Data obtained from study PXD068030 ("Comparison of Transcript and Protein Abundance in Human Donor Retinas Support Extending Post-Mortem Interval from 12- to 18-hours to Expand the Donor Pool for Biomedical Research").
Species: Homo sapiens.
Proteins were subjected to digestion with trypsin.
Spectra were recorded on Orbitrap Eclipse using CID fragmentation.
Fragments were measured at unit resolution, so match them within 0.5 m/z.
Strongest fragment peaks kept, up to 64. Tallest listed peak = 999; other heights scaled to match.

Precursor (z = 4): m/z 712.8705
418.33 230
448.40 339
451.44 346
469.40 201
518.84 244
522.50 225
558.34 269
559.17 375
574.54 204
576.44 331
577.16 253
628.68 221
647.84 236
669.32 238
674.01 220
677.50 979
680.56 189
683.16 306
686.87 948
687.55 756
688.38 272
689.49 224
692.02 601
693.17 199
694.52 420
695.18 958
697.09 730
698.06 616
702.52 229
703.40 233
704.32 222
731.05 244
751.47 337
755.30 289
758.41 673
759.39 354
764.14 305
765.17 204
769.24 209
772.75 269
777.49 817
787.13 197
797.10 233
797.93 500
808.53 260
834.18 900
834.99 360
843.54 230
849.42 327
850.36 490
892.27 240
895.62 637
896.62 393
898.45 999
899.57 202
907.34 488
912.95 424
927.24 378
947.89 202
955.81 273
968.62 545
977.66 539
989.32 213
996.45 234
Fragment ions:
559.17  y5
687.55  y6
758.41  y7
895.62  y8
996.45  y9
907.34  y16++
418.33  b1
518.84  b6++
576.44  b7++
777.49  b11++
834.18  b12++
927.24  b13++
977.66  b14++
669.32  b9++ or y6-H2O
849.42  y15++ or b20+++
688.38  y6 13C
759.39  y7 13C
896.62  y8 13C
Sequence: [TMTpro]-IYSRPDDSVSELWTHAQVVGER
Est. probability: 99%
PTMs: a TMTpro tag on the N-terminus | Mass error: +1.9 ppm | Matched intensity: 33% | Bond coverage: 10 of 21 | From protein: Retinol-binding protein 3 (RBP3, P10745) | Protein positions: 1111-1132 | Organism: Homo sapiens | Residues whose order the peaks leave open: Y2-D6, S8-E11, V18-R22